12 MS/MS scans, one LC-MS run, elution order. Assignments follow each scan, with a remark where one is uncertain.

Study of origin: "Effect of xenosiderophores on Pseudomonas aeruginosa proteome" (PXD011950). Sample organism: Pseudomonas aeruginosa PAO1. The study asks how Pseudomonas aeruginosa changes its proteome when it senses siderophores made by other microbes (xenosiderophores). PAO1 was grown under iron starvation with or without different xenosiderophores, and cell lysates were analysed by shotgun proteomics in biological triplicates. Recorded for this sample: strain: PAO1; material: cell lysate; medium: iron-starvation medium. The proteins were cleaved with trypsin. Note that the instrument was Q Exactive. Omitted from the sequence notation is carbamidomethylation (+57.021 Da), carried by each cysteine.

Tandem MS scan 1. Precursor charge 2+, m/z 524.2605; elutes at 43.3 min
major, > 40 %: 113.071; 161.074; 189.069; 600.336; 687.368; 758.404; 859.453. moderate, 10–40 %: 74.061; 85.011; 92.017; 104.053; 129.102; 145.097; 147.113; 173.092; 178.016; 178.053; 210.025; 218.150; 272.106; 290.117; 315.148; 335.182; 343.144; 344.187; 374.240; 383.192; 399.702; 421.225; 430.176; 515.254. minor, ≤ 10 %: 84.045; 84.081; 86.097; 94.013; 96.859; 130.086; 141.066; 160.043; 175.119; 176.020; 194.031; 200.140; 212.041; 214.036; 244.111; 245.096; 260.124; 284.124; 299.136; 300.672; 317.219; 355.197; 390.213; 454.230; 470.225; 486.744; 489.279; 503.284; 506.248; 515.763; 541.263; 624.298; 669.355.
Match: GMTASPEGVAK (prob. 99%)
Calculated monoisotopic mass: 1046.5066 Da
Bonds covered: 9 of 10
Precursor neutral mass: 1046.506 Da
Annotation: 74.061 = imm T | 84.045 = imm E-H2O | 84.081 = imm K-NH3 | 104.053 = imm M | 129.102 = y(1)-H2O | 130.086 = y(1)-NH3 | 145.097 = internal TA-CO | 147.113 = y(1) | 161.074 = a(2) | 173.092 = internal TA | 189.069 = b(2) | 200.140 = y(2)-H2O | 218.150 = y(2) | 260.124 = internal TAS | 272.106 = b(3)-H2O | 284.124 = internal PEG | 290.117 = b(3) | 300.672 = y(6)²⁺ | 317.219 = y(3) | 335.182 = y(7)-H2O²⁺ | 343.144 = b(4)-H2O | 344.187 = y(7)²⁺ | 374.240 = y(4) | 383.192 = internal PEGV | 421.225 = y(9)-H2O²⁺ | 430.176 = b(5)-H2O | 454.230 = internal PEGVA | 486.744 = y(10)-H2O²⁺ | 503.284 = y(5) | 515.254 = precursor-H2O²⁺ | 600.336 = y(6) | 669.355 = y(7)-H2O | 687.368 = y(7) | 758.404 = y(8) | 859.453 = y(9)

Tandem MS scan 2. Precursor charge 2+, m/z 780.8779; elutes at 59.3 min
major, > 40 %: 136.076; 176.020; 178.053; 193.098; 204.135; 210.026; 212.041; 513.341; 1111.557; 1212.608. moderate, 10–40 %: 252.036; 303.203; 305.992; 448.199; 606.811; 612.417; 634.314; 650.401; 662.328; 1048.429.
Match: GYQTSQMDHPIVGK (prob. 90%)
Calculated monoisotopic mass: 1559.7402 Da
Bonds covered: 6 of 13
Precursor neutral mass: 1559.741 Da
Annotation: 136.076 = imm Y | 193.098 = a(2) | 204.135 = y(2) | 303.203 = y(3) | 513.341 = y(5) | 606.811 = y(11)²⁺ | 650.401 = y(6) | 662.328 = y(12)-NH3²⁺ | 1048.429 = b(9) | 1111.557 = y(10) | 1212.608 = y(11)

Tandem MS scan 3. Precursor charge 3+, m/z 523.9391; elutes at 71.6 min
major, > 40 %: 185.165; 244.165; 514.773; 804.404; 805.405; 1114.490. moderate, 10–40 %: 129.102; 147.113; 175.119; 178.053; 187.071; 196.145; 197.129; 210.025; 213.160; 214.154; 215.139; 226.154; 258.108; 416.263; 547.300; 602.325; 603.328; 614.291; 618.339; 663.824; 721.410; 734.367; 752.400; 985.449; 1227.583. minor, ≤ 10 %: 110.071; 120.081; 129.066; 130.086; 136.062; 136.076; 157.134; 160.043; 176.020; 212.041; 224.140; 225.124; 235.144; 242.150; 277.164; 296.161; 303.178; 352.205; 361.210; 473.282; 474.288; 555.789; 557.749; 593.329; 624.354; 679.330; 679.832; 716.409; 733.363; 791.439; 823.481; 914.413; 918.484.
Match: VLEAFRHEQTDPK (prob. 90%)
Calculated monoisotopic mass: 1568.7947 Da
Bonds covered: 5 of 12
Precursor neutral mass: 1568.795 Da
Annotation: 110.071 = imm H | 120.081 = imm F | 129.102 = y(1)-H2O | 130.086 = y(1)-NH3 | 147.113 = y(1) | 185.165 = a(2) | 213.160 = b(2) | 226.154 = y(2)-H2O | 244.165 = y(2) | 555.789 = b(9)²⁺ | 663.824 = b(11)²⁺ | 679.330 = y(11)²⁺ | 679.832 = y(11)²⁺ isotope | 716.409 = b(6)
Another precursor seems to contribute: ELRPQQVPAHLQR [z=3] - 175.119 = y(1) | 303.178 = y(2) | 416.263 = y(3) | 624.354 = y(5) | 721.410 = y(6) | 752.400 = b(6)

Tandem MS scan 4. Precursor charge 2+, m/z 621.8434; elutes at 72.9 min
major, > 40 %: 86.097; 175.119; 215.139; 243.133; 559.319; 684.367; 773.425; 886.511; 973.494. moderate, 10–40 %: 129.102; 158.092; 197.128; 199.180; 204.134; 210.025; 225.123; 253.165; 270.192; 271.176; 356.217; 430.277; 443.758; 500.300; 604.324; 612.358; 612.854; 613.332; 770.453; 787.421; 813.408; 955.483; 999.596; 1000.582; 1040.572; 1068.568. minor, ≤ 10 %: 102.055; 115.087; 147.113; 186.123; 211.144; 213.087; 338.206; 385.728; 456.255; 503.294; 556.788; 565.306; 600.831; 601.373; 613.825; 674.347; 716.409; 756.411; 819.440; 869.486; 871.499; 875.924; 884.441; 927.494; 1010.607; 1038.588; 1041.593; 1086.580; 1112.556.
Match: LRGELDEAALR (prob. 99%)
Calculated monoisotopic mass: 1241.6728 Da
Bonds covered: 9 of 10
Precursor neutral mass: 1241.672 Da
Annotation: 86.097 = imm L/I | 102.055 = imm E | 158.092 = y(1)-NH3 | 175.119 = y(1) | 215.139 = internal EL-CO | 225.123 = internal EL-H2O | 243.133 = internal EL | 253.165 = b(2)-NH3 | 270.192 = b(2) | 271.176 = y(2)-NH3 | 430.277 = y(4) | 456.255 = b(4) | 556.788 = y(10)-NH3²⁺ | 559.319 = y(5) | 565.306 = y(10)²⁺ | 613.332 = precursor-NH3²⁺ | 674.347 = y(6) | 684.367 = b(6) | 813.408 = b(7) | 884.441 = b(8) | 927.494 = a(9) | 955.483 = b(9) | 973.494 = y(9) | 1040.572 = a(10) | 1068.568 = b(10)

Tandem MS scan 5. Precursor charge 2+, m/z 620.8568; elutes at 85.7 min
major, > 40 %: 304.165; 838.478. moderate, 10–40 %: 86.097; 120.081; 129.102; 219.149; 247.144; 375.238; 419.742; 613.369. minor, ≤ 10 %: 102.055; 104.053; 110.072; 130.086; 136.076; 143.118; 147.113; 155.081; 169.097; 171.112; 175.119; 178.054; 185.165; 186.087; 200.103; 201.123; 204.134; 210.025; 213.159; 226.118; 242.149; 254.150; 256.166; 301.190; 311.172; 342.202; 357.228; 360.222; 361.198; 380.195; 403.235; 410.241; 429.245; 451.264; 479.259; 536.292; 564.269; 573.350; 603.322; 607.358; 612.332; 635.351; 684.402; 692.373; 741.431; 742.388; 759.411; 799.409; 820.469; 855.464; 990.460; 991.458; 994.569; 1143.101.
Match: FVGVPGAPGVGVGK (prob. 99%)
Calculated monoisotopic mass: 1239.6976 Da
Bonds covered: 9 of 13
Precursor neutral mass: 1239.699 Da
Annotation: 120.081 = imm F | 129.102 = y(1)-H2O | 130.086 = y(1)-NH3 | 147.113 = y(1) | 155.081 = internal PG | 169.097 = internal AP | 204.134 = y(2) | 219.149 = a(2) | 226.118 = internal PGA | 247.144 = b(2) | 254.150 = internal GVP | 256.166 = internal VGV | 304.165 = b(3) | 311.172 = internal GVPG | 360.222 = y(4) | 375.238 = a(4) | 380.195 = internal PGAPG | 403.235 = b(4) | 410.241 = internal PGVGV | 419.742 = y(10)²⁺ | 479.259 = internal PGAPGV | 612.332 = precursor-NH3²⁺ | 613.369 = y(7) | 684.402 = y(8) | 741.431 = y(9) | 838.478 = y(10) | 994.569 = y(12)

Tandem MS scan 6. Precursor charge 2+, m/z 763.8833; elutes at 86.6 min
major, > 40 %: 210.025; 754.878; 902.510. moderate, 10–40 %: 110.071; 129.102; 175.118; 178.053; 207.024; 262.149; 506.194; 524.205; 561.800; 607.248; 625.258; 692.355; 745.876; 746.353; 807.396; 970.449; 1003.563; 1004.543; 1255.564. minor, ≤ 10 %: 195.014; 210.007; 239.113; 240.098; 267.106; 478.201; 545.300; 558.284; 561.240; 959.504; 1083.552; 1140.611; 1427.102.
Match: EQEHTPLFELQR (prob. 45%) / EQEHTPLFEIQR (prob. 45%)
Precursor neutral mass: 1525.752 Da
Annotation (best match): 110.071 = imm H | 175.118 = y(1) | 239.113 = internal HT | 240.098 = b(2)-H2O | 267.106 = internal EH | 506.194 = b(4)-H2O | 524.205 = b(4) | 545.300 = y(4) | 561.800 = y(9)-H2O²⁺ | 607.248 = b(5)-H2O | 625.258 = b(5) | 754.878 = precursor-H2O²⁺ | 902.510 = y(7) | 1003.563 = y(8) | 1140.611 = y(9)

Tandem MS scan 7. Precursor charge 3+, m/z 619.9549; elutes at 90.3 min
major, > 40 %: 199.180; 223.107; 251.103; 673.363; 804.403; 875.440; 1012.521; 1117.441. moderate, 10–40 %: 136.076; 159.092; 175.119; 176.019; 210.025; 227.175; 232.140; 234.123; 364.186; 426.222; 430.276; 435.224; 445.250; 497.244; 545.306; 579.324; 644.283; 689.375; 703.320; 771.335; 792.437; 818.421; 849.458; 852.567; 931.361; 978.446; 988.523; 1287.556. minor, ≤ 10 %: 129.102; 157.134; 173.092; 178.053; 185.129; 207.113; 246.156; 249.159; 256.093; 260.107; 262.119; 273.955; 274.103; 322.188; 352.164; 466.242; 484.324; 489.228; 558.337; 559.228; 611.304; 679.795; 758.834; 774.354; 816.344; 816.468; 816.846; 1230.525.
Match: ILDGTAGLWCCNAGHGR (prob. 99%)
Calculated monoisotopic mass: 1856.8410 Da
Bonds covered: 12 of 16
Precursor neutral mass: 1856.843 Da
Annotation: 159.092 = imm W | 175.119 = y(1) | 199.180 = a(2) | 227.175 = b(2) | 232.140 = y(2) | 256.093 = internal DGT-H2O | 274.103 = internal DGT | 426.222 = y(4) | 559.228 = y(9)²⁺ | 611.304 = y(6) | 644.283 = y(11)²⁺ | 679.795 = y(12)²⁺ | 758.834 = y(14)²⁺ | 771.335 = y(7) | 816.344 = y(15)²⁺ | 816.846 = y(15)²⁺ isotope | 931.361 = y(8) | 1117.441 = y(9) | 1230.525 = y(10) | 1287.556 = y(11)

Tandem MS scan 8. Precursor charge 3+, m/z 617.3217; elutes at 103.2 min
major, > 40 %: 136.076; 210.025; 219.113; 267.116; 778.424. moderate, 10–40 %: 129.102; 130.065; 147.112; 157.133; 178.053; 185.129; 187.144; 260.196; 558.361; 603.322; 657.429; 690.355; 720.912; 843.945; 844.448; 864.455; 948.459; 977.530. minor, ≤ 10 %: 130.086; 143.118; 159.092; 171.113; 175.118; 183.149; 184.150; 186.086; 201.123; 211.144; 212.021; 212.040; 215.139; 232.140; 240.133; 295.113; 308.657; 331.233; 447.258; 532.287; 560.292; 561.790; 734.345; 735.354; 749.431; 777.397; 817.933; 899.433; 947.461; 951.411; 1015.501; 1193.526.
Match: YMDAQRGELEVGGLALK (prob. 99%)
Calculated monoisotopic mass: 1848.9404 Da
Bonds covered: 8 of 16
Precursor neutral mass: 1848.943 Da
Annotation: 129.102 = y(1)-H2O | 130.086 = y(1)-NH3 | 136.076 = imm Y | 147.112 = y(1) | 260.196 = y(2) | 267.116 = a(2) | 295.113 = b(2) | 331.233 = y(3) | 558.361 = y(6) | 657.429 = y(7) | 720.912 = y(14)²⁺ | 778.424 = y(15)²⁺ | 843.945 = y(16)²⁺ | 844.448 = y(16)²⁺ isotope | 1193.526 = b(10)

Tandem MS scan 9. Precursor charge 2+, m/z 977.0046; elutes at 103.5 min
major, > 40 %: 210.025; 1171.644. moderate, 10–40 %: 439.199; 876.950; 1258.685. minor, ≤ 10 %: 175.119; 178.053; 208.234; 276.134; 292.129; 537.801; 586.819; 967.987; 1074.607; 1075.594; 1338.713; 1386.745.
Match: QYFQQSPPPGTYIASLR (prob. 90%)
Calculated monoisotopic mass: 1951.9792 Da
Bonds covered: 7 of 16
Precursor neutral mass: 1951.995 Da
Annotation: 175.119 = y(1) | 276.134 = internal FQ | 292.129 = b(2) | 439.199 = b(3) | 537.801 = y(10)²⁺ | 967.987 = precursor-H2O²⁺ | 1074.607 = y(10) | 1171.644 = y(11) | 1258.685 = y(12) | 1386.745 = y(13)

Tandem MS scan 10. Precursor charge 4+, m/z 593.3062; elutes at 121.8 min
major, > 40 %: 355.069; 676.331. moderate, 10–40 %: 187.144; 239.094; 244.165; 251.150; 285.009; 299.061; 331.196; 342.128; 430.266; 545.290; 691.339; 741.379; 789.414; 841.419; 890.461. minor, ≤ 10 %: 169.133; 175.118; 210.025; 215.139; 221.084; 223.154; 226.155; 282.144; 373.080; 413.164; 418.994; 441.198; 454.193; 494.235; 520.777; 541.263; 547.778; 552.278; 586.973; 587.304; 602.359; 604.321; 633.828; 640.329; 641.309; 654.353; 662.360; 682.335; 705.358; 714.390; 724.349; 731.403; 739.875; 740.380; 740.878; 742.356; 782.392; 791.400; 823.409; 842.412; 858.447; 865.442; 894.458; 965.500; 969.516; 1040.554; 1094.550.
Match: HLNEFTVKAPEDVTLMDVSPK (prob. 99%)
Calculated monoisotopic mass: 2369.1937 Da
Bonds covered: 16 of 20
Precursor neutral mass: 2369.196 Da
Annotation: 187.144 = internal TL-CO | 215.139 = internal TL | 223.154 = a(2) | 226.155 = y(2)-H2O | 244.165 = y(2) | 251.150 = b(2) | 331.196 = y(3) | 342.128 = internal PED | 413.164 = internal APED | 430.266 = y(4) | 441.198 = internal PEDV | 494.235 = b(4) | 520.777 = b(9)²⁺ | 545.290 = y(5) | 633.828 = b(11)²⁺ | 641.309 = b(5) | 676.331 = y(6) | 682.335 = b(12)-H2O²⁺ | 691.339 = b(12)²⁺ | 724.349 = b(6)-H2O | 740.878 = b(13)²⁺ | 741.379 = b(13)²⁺ isotope | 742.356 = b(6) | 782.392 = b(14)-H2O²⁺ | 789.414 = y(7) | 791.400 = b(14)²⁺ | 823.409 = b(7)-H2O | 841.419 = b(7) | 865.442 = y(16)²⁺ | 890.461 = y(8) | 969.516 = b(8) | 1040.554 = b(9)

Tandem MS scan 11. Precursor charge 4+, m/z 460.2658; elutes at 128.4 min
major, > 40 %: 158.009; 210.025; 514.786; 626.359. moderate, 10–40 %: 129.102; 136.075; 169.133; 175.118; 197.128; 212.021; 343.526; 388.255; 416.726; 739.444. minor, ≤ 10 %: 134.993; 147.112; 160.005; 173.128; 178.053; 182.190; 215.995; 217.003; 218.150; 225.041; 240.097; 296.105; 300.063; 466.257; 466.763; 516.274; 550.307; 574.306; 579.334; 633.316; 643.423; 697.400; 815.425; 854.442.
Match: IRQLDIAPVVAEAMRR (prob. 90%)
Calculated monoisotopic mass: 1837.0356 Da
Bonds covered: 6 of 15
Precursor neutral mass: 1837.034 Da
Annotation: 175.118 = y(1) | 343.526 = y(9)³⁺ | 416.726 = y(7)²⁺ | 466.257 = y(8)²⁺ | 466.763 = y(8)²⁺ isotope | 514.786 = y(9)²⁺ | 516.274 = y(4)-NH3 | 550.307 = y(10)²⁺ | 626.359 = b(5) | 739.444 = b(6)

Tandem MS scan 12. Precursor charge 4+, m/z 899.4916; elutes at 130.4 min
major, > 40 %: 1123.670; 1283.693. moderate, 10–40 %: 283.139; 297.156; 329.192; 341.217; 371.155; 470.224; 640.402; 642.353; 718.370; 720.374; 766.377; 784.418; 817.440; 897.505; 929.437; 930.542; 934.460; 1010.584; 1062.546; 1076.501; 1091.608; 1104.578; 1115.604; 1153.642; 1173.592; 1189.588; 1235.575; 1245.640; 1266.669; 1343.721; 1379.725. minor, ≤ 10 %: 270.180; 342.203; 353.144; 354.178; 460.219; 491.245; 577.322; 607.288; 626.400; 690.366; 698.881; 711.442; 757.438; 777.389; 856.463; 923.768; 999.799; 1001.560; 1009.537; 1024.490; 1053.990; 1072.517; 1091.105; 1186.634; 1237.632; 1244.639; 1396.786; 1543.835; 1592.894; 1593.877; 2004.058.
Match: LIDAAGKDLLLPGTDVPAQYFLPANALVNLTDGAK (prob. 90%)
Calculated monoisotopic mass: 3593.9345 Da
Bonds covered: 15 of 34
Precursor neutral mass: 3593.937 Da
Annotation: 283.139 = internal PAN | 297.156 = internal PAQ | 342.203 = b(3) | 354.178 = internal PANA | 371.155 = internal PGTD | 460.219 = internal PAQY | 470.224 = internal PGTDV | 491.245 = y(5) | 607.288 = internal PAQYF | 642.353 = y(13)²⁺ | 698.881 = y(14)²⁺ | 718.370 = y(7) | 720.374 = internal PAQYFL | 784.418 = b(8) | 817.440 = y(8) | 897.505 = b(9) | 1001.560 = y(10) | 1010.584 = b(10) | 1115.604 = y(11) | 1123.670 = b(11) | 1186.634 = y(12) | 1266.669 = y(13)-NH3 | 1283.693 = y(13) | 1396.786 = y(14) | 1543.835 = y(15) | 1592.894 = b(16)